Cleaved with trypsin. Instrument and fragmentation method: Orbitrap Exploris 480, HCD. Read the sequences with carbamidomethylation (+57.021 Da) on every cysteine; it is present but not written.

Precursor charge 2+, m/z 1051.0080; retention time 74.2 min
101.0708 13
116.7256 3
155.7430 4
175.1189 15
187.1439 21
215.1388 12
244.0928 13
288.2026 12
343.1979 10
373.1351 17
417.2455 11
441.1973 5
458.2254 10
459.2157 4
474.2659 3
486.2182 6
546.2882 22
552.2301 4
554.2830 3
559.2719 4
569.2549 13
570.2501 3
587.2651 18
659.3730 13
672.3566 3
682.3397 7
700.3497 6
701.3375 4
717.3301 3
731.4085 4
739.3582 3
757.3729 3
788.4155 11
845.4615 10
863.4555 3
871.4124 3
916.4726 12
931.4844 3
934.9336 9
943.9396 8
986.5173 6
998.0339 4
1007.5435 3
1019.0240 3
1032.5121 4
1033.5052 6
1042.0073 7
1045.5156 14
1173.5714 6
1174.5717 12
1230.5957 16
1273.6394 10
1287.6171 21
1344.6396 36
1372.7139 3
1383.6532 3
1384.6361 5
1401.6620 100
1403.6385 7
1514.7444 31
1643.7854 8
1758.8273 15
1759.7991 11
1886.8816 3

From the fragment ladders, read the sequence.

From precursor m/z 1051.0080 and charge 2+, the neutral mass comes to 2100.001 Da.

From a start of water plus a proton (19.018), the y ions read from the C-terminal end:
y1 175.1189: +156.1011 = R
y2 288.2026: +113.0837 = L/I
y3 417.2455: +129.0429 = E
y4 546.2882: +129.0427 = E
y5 659.3730: +113.0848 = L/I
y6 788.4155: +129.0425 = E
y7 916.4726: +128.0571 = Q
y8 1045.5156: +129.0430 = E
y9 1173.5714: +128.0558 = Q
y10 1230.5957: +57.0243 = G
y11 1287.6171: +57.0214 = G
y12 1344.6396: +57.0225 = G
y13 1401.6620: +57.0224 = G
y14 1514.7444: +113.0824 = L/I
y15 1643.7854: +129.0410 = E
y16 1758.8273: +115.0419 = D
y17 1886.8816: +128.0543 = Q
Taking the last y ion from MH+ leaves 214.13 = possibly L/I + T (order not shown)

Reading from the N-terminal end, the b series starts at a proton (1.007):
b2 215.1388: +214.1315 = possibly L/I + T (order not shown)
b3 343.1979: +128.0591 = Q
b4 458.2254: +115.0275 = D
b5 587.2651: +129.0397 = E
b6 700.3497: +113.0846 = L/I
b7 757.3729: +57.0232 = G
b? 871.4124: +114.0395 = a gap consistent with N, or G + G

Result: <gap 214.1315>QDELGGGGQEQELEELR, incomplete where a mass is shown. Leu and Ile weigh the same, so both are written L.

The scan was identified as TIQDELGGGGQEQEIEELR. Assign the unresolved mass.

214.1315 Da is TI, whose residues add up to 214.132.
Peptide mass: 2099.997 Da (calculated).

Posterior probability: 0.99
Fragment matches: 101.0708 (imm. Q) | 175.1189 (y1) | 187.1439 (a2) | 215.1388 (b2) | 244.0928 (int. QD) | 288.2026 (y2) | 343.1979 (b3) | 373.1351 (int. QDE) | 417.2455 (y3) | 441.1973 (b4-NH3) | 458.2254 (b4) | 486.2182 (int. IQDE) | 546.2882 (y4) | 559.2719 (a5) | 569.2549 (b5-H2O) | 587.2651 (b5) | 659.3730 (y5) | 672.3566 (a6) | 682.3397 (b6-H2O) | 700.3497 (b6) | 701.3375 (y13++) | 739.3582 (b7-H2O) | 757.3729 (b7) | 788.4155 (y6) | 871.4124 (b9) | 916.4726 (y7) | 934.9336 (y17-H2O++) | 943.9396 (y17++) | 1042.0073 (precursor-H2O++) | 1045.5156 (y8) | 1173.5714 (y9) | 1230.5957 (y10) | 1287.6171 (y11) | 1344.6396 (y12) | 1383.6532 (y13-H2O) | 1384.6361 (y13-NH3) | 1401.6620 (y13) | 1514.7444 (y14) | 1643.7854 (y15) | 1758.8273 (y16) | 1886.8816 (y17)